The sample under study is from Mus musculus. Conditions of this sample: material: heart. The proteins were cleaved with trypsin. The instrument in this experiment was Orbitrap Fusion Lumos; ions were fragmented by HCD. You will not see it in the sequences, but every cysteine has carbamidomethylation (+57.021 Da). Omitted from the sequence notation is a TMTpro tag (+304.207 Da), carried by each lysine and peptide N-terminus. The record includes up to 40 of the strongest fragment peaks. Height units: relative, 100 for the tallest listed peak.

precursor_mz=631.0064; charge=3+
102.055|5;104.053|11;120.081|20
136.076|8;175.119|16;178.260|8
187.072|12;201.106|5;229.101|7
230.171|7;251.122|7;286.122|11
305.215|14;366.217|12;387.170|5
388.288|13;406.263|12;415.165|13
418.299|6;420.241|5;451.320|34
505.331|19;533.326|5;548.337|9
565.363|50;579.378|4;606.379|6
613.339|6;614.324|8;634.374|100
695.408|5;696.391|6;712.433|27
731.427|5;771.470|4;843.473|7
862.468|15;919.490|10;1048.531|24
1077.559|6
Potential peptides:
- TVEPMGEMFNK: confident
Mods: only the fixed ones; Error: +5.1 ppm; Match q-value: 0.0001; From protein: Apolipoprotein A-IV (Apoa4, P06728); Precursor neutral mass: 1889.997 Da
Annotation: 102.055 is imm E; 104.053 is imm M; 120.081 is imm F; 187.072 is int. GE; 201.106 is int. PM-CO; 229.101 is int. PM; 286.122 is int. PMG; 305.215 is cleaved tag; 406.263 is b1; 415.165 is int. EPMG; 451.320 is y1; 505.331 is b2; 548.337 is y2-NH3; 565.363 is y2; 606.379 is a3; 634.374 is b3; 695.408 is y3-NH3; 712.433 is y3; 731.427 is b4; 843.473 is y4; 862.468 is b5; 919.490 is b6; 1048.531 is b7